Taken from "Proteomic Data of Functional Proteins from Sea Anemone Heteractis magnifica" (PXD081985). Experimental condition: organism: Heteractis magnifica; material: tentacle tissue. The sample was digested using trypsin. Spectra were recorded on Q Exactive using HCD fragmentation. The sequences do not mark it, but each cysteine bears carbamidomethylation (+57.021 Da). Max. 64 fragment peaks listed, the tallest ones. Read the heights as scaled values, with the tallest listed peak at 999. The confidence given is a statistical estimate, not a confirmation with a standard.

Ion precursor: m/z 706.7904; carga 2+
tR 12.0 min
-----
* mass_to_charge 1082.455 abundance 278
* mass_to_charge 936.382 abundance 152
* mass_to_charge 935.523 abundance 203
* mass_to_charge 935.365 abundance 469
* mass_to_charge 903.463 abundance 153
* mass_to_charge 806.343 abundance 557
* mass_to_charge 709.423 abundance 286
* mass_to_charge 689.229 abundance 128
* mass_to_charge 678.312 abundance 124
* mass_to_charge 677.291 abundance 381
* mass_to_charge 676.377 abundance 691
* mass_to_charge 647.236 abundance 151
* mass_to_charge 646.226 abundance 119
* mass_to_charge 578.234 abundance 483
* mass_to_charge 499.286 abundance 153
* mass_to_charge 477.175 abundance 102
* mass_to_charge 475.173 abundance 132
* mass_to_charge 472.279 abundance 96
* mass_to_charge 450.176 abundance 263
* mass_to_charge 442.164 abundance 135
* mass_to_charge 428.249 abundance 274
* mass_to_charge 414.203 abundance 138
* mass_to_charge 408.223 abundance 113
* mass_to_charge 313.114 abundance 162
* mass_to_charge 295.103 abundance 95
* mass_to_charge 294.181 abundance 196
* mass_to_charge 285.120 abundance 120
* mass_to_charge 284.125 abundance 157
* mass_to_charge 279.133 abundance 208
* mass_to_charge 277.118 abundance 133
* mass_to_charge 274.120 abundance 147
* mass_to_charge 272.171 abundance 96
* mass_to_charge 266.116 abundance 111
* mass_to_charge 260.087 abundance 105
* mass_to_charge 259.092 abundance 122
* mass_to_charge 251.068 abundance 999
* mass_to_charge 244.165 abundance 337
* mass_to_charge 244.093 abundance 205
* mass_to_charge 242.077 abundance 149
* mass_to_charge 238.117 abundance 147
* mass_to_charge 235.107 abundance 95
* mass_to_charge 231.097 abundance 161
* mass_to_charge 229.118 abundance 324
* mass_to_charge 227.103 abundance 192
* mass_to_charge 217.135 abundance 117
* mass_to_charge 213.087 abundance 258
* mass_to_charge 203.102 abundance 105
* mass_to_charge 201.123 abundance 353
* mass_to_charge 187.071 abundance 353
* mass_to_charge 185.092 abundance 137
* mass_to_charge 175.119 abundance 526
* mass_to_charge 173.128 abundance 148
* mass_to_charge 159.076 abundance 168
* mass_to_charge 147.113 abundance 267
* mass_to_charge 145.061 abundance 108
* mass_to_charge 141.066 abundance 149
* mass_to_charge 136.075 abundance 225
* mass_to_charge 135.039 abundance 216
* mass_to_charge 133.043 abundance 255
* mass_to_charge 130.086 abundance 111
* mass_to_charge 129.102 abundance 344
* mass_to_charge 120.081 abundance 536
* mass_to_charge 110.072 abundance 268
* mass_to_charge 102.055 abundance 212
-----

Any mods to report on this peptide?
No reportable modification.

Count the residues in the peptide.
It contains 12 residues.

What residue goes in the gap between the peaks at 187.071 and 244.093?
Delta = 57.022; match: glycine (G) (residue mass 57.021).

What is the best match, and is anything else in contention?
1) ADGSFEEVQCDR (confidence 0.99)

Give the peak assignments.
- imm E, 102.055
- imm F, 120.081
- imm C(cam), 133.043
- a2, 159.076
- y1, 175.119
- b2, 187.071
- int DGS-H2O, 242.077
- b3, 244.093
- int DGS, 260.087
- b4-H2O, 313.114
- y3, 450.176
- y4, 578.234
- y6, 806.343
- y8, 1082.455